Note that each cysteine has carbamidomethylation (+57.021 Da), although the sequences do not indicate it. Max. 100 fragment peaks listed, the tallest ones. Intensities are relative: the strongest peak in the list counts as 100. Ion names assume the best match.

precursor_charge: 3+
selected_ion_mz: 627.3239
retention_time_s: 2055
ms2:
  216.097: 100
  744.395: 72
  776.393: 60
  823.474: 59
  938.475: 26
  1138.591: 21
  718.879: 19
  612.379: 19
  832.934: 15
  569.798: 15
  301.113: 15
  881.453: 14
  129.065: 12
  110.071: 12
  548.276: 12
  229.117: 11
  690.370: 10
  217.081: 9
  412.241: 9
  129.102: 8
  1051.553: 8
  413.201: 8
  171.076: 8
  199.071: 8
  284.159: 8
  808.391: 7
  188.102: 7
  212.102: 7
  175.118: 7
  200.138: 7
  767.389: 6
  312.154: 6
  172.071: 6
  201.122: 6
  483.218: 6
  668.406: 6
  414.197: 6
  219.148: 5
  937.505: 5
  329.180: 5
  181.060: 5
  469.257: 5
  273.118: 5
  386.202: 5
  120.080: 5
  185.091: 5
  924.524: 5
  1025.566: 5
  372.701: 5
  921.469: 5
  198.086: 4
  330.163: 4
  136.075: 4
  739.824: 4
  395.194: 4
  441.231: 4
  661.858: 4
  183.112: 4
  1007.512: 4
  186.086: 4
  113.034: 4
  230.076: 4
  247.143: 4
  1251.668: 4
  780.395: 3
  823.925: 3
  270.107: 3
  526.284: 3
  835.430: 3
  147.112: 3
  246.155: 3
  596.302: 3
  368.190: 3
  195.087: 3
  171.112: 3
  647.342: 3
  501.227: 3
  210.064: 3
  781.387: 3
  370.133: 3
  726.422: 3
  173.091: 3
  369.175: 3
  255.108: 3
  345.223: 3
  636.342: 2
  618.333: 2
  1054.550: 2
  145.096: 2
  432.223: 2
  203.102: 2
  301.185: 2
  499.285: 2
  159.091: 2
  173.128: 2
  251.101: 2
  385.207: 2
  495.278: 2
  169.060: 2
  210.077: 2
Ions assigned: b2 (216.097), y8 (744.395), y17²⁺ (776.393), y10 (938.475), y12 (1138.591), y16²⁺ (718.879), y18²⁺ (832.934), y12²⁺ (569.798), int N[+0.9840]GGA (301.113), y9 (881.453), int GA (129.065), imm H (110.071), y6 (548.276), int IN[+0.9840] (229.117), y15²⁺ (690.370), y11 (1051.553), b2-NH3 (199.071), a2 (188.102), y1 (175.118), y17-H2O²⁺ (767.389), b3-NH3 (312.154), int IS (201.122), b5-H2O (483.218), b3 (329.180), y8²⁺ (372.701), b2-H2O (198.086), y9²⁺ (441.231), y14²⁺ (661.858), int IS-H2O (183.112), int GGA (186.086), int N[+0.9840]GG (230.076), y13 (1251.668), b17-H2O²⁺ (780.395), y18-H2O²⁺ (823.925), y11²⁺ (526.284), y2 (246.155), int GH (195.087), int LG (171.112), y7 (647.342), b5 (501.227), y9-H2O²⁺ (432.223), a3 (301.185), int IS-CO (173.128)
Leading candidate: TNIN[+0.9840]GGAISLGHPVGTSGAR - very strong
Chemical formula: C78H130N26O28
Calculated mass: 1878.9548 Da
Precursor error: -2.6 ppm
Bonds covered: 15 of 19
From protein: 3-ketoacyl-CoA thiolase, mitochondrial-like (LOC116307168, A0A6P8J7X2)
Protein positions: 341-360
Measured neutral mass: 1878.950 Da

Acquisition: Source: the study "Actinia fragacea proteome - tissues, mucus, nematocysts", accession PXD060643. Source organism: Actinia fragacea. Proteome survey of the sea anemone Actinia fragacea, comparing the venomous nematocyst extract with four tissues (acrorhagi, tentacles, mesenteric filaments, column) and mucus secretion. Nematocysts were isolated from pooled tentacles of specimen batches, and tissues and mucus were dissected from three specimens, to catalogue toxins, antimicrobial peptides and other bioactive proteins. Recorded for this sample: extract: SDT buffer protein extract, trypsin digest. The sample was digested using trypsin. Instrument: Q Exactive HF (fragmentation by HCD).